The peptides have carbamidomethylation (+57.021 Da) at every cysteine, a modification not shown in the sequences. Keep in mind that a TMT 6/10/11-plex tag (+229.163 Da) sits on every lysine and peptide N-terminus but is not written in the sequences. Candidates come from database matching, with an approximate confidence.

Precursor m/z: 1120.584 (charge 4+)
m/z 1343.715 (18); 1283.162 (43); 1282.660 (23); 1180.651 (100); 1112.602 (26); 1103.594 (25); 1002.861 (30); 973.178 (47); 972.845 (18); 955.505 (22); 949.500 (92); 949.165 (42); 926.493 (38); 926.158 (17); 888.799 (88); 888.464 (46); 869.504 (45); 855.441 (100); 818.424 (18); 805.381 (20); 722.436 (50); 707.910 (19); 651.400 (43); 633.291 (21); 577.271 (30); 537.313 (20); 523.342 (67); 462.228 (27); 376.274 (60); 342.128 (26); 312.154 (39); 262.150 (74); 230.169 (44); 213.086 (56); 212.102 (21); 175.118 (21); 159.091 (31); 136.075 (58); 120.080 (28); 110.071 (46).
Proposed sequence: ELEKDLIDRHGEEVTPEDVLSAAMYPDVFAQFK
Match confidence: 0.90
Formula: C193[13C]12H319N44[15N]3O62S | Calculated monoisotopic mass: 4478.3288 Da | Stretches of unproven order: E1-D5, L6-D8, R9-D18, S21-M24, P26-V28
Assignments:
m/z 1343.715 (18) "y9"; 1283.162 (43) "b18(2+) iso1"; 1282.660 (23) "b18(2+)"; 1180.651 (100) "y8"; 1112.602 (26) "none"; 1103.594 (25) "b15-NH3(2+)"; 1002.861 (30) "none"; 973.178 (47) "none"; 972.845 (18) "none"; 955.505 (22) "none"; 949.500 (92) "y15-H2O(2+)"; 949.165 (42) "none"; 926.493 (38) "b20(3+) iso1"; 926.158 (17) "b20(3+)"; 888.799 (88) "b19(3+) iso1"; 888.464 (46) "b19(3+)"; 869.504 (45) "y5"; 855.441 (100) "b18(3+)"; 818.424 (18) "none"; 805.381 (20) "none"; 722.436 (50) "y4"; 707.910 (19) "b8(2+)"; 651.400 (43) "y3"; 633.291 (21) "none"; 577.271 (30) "none"; 537.313 (20) "b5(2+)"; 523.342 (67) "y2"; 462.228 (27) "none"; 376.274 (60) "y1"; 342.128 (26) "PED internal"; 312.154 (39) "PDV internal"; 262.150 (74) "none"; 230.169 (44) "whole tag"; 213.086 (56) "PD internal"; 212.102 (21) "none"; 175.118 (21) "none"; 159.091 (31) "none"; 136.075 (58) "Imm-Y"; 120.080 (28) "Imm-F"; 110.071 (46) "Imm-H".

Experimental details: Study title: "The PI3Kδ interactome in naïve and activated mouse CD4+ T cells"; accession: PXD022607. Sample: Mus musculus. Experimental condition: material: CD4+ T cell blasts; extract: streptavidin affinity purification; mixed: p110δ-AviTag vs control pull-down, unstimulated vs TCR-stimulated. Proteolysis was carried out with trypsin. Instrument used: Q Exactive Plus. Fragmentation used: HCD.